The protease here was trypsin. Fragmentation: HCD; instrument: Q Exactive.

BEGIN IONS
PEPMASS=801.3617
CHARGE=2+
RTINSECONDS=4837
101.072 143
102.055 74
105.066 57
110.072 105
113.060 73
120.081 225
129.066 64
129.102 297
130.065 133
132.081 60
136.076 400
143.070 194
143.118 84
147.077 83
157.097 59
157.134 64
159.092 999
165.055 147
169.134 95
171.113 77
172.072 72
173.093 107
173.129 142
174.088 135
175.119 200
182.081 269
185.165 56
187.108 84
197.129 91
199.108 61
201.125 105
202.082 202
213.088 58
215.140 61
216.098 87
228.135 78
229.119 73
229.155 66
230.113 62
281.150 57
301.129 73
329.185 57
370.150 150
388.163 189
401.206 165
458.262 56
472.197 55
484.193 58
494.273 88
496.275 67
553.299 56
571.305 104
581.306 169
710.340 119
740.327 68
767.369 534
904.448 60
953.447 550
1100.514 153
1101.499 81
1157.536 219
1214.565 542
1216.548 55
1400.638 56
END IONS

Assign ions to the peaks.
159.09	imm(W)
953.45	y8
1214.57	y11
767.37	y7
136.08	imm(Y)
120.08	imm(F)
1157.54	y10
202.08	b2
175.12	y1
388.16	b3
581.31	y5
1100.51	y9
370.15	b3-H2O
174.09	a2
710.34	y6
494.27	y4
102.06	imm(E)
301.13	internal WGG
484.19	b5-H2O
1400.64	y12

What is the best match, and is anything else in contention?
NSWGGFWGESGYVR (99%)

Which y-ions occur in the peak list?
y1, y4, y5, y6, y7, y8, y9, y10, y11 and y12.

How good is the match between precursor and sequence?
That is an error of +1.8 ppm, since the calculated m/z is 801.3602.

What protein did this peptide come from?
Granulins domain-containing protein (AXG93_223s1220, A0A176W807), residues 349 to 362.